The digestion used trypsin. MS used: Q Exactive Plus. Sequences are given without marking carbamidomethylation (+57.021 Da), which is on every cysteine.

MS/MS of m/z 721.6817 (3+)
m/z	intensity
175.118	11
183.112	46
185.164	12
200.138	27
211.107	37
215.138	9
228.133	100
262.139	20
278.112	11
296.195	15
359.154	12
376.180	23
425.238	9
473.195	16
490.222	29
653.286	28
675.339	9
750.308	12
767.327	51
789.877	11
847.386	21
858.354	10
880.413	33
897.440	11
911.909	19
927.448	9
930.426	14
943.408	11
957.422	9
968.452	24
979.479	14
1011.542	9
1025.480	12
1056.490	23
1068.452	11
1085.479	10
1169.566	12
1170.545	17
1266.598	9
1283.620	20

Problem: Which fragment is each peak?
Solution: y2 +DK = 262.14; y3 +N = 376.18; y4 +N = 490.22; y5 +Y = 653.29; y6 +N = 767.33; y7 +I = 880.41; y8 +V = 979.48; y11^2 +RDV = 675.34; y13^2 +ND = 789.88; y14^2 +D = 847.39; y15^2 +E = 911.91; y16^2 +L = 968.45; y17^2 +N = 1025.48; b2 +LN = 228.13; b9 = 1085.48; b11 +VV = 1283.62; y3-NH3 = 359.15; y4-NH3 = 473.20; y6-NH3 = 750.31; b2-NH3 = 211.11; b9-NH3 = 1068.45; b11-NH3 = 1266.60; a2 = 200.14; int(NY) = 278.11

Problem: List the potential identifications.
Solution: LNLEDNDRDVVINYNNDK (high, 99%)

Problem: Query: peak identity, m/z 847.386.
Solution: m/z 847.386 is labelled y14^2, which refers to the last 14 residues (DNDRDVVINYNNDK), charge 2+.